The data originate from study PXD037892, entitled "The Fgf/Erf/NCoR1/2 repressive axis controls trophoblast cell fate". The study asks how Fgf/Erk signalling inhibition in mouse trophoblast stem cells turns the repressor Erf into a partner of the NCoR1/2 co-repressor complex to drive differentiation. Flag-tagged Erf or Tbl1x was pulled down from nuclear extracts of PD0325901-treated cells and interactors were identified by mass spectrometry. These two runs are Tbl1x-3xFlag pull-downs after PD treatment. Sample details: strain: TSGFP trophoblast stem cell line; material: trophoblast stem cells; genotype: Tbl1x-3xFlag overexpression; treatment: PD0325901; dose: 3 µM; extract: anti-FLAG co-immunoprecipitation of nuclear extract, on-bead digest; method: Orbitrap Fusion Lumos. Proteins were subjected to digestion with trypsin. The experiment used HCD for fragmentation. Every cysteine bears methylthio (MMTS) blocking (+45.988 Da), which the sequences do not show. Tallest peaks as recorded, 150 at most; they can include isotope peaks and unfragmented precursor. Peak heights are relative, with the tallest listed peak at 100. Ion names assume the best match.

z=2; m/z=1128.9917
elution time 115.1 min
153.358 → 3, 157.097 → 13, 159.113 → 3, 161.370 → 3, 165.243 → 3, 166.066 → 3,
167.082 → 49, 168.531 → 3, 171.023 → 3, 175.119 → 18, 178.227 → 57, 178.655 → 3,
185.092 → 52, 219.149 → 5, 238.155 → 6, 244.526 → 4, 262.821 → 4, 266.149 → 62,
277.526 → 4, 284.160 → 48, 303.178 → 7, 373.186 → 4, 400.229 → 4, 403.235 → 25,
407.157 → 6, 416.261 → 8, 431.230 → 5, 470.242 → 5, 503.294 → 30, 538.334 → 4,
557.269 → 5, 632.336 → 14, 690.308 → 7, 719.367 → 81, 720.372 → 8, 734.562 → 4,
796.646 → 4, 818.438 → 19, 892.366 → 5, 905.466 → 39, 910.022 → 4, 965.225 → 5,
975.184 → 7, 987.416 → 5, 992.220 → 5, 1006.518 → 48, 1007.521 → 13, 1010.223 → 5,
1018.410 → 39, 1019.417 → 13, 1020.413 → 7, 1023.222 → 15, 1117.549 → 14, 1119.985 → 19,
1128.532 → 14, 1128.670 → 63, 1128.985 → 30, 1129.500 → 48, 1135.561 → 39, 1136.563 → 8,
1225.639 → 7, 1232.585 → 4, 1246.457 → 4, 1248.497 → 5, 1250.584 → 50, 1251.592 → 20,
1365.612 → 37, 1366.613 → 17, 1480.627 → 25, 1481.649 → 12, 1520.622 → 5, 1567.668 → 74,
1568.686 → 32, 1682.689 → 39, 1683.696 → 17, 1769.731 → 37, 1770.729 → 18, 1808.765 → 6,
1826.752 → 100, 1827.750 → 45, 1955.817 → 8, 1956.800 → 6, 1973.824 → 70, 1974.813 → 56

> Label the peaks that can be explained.
175.119: y1+, 303.178: y2+, 416.261: y3+, 503.294: y4+, 632.336: y5+, 719.367: y6+, 818.438: y7+, 905.466: y8+, 1006.518: y9+, 1135.561: y10+, 1250.584: y11+, 1365.612: y12+, 1480.627: y13+, 1567.668: y14+, 1682.689: y15+, 1769.731: y16+, 1826.752: y17+, 1973.824: y18+, 987.416: y18++, 185.092: b2+, 284.160: b3+, 431.230: b4+, 690.308: b7+, 892.366: b9+, 1117.549: y10-H2O+, 1232.585: y11-H2O+, 1955.817: y18-H2O+, 167.082: b2-H2O+, 266.149: b3-H2O+, 470.242: b5-H2O+, 557.269: b6-H2O+, 157.097: a2+, 403.235: a4+, 1119.985: parent-H2O++, 1128.985: parent++, 407.157: internal-FGSD, 720.372: y6+ iso1, 1007.521: y9+ iso1, 1136.563: y10+ iso1, 1251.592: y11+ iso1, 1366.613: y12+ iso1, 1683.696: y15+ iso1, 1770.729: y16+ iso1, 1827.750: y17+ iso1, 1974.813: y18+ iso1

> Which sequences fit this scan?
PSVFGSDSDDDETSVSESLQR (confident, 99%)

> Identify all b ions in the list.
b2, b3, b4, b7 and b9.

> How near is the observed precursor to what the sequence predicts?
Since the calculated m/z is 1128.9906, the error works out to +1.0 ppm.